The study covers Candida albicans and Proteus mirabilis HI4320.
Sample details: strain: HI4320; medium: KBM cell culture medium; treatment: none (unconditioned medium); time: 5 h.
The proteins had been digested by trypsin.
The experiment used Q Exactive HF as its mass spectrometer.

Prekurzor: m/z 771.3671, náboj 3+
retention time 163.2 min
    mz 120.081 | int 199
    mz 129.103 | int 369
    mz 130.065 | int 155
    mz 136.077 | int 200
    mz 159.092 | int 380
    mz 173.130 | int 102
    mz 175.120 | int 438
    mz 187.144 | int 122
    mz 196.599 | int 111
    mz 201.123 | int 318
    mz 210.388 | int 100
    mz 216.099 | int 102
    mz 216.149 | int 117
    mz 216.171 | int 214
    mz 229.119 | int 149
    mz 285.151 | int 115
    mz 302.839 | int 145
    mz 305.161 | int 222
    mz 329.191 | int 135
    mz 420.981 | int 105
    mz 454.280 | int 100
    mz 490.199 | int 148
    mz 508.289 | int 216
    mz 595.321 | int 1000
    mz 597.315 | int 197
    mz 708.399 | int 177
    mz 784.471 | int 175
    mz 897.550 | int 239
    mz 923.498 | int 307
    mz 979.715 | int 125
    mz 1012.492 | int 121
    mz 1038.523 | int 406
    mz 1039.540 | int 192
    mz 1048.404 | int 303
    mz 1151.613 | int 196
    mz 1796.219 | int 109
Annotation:
* 120.08 = imm F
* 159.09 = imm W
* 173.13 = LS-CO internal
* 175.12 = y1
* 201.12 = LS internal
* 216.10 = TN internal
* 229.12 = DI internal
* 305.16 = y2-NH3
* 490.20 = b4
* 508.29 = y4
* 595.32 = y5
* 708.40 = y6
* 923.50 = y8
* 1038.52 = y9
* 1048.40 = b8
* 1151.61 = y10
Shortlist:
1. MKDDEWQDIIDTNLSSVFR	0.99
Modifications: none; Theoretical neutral mass: 2311.0791 Da; Error: +0.2 ppm; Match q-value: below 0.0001; Precursor neutral mass: 2311.079 Da; Order not fixed by the main ion series: M1-D4, E5-D8, T12-N13, S16-F18